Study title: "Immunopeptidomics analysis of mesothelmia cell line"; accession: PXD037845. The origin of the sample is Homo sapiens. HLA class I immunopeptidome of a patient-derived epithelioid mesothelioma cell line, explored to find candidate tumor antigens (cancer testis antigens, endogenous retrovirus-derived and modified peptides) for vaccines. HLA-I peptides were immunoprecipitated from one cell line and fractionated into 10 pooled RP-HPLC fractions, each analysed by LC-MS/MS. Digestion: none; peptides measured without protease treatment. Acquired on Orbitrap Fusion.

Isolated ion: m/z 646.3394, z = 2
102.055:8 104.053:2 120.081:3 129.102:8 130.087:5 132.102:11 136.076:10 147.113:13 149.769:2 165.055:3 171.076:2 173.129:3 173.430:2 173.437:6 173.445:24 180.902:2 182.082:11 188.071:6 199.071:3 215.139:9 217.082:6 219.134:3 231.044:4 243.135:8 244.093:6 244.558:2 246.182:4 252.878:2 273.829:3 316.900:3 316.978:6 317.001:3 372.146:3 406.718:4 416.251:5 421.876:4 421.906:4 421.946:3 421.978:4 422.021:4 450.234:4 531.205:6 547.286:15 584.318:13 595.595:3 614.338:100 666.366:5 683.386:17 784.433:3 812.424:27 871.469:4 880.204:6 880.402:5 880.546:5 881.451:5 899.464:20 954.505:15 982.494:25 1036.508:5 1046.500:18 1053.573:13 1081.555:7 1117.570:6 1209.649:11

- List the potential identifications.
    RVQEAVESM(ox)VK - firm

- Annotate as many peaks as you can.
  147.11: y1
246.18: y2
1036.51: y9
584.32: b5
683.39: b6
812.42: b7
406.72: b7++
899.46: b8
450.23: b8++
1046.50: b9
129.10: y1-H2O
130.09: y1-NH3
416.25: y4-CH4SO
1117.57: y10-H2O
666.37: b6-NH3
881.45: b8-H2O
982.49: b9-CH4SO
784.43: a7
871.47: a8
614.34: precursor-CH4SO++
102.06: imm. E
104.05: imm. M

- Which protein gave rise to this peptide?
  Protein FAM136A (FAM136A, Q96C01), residues 8 to 18.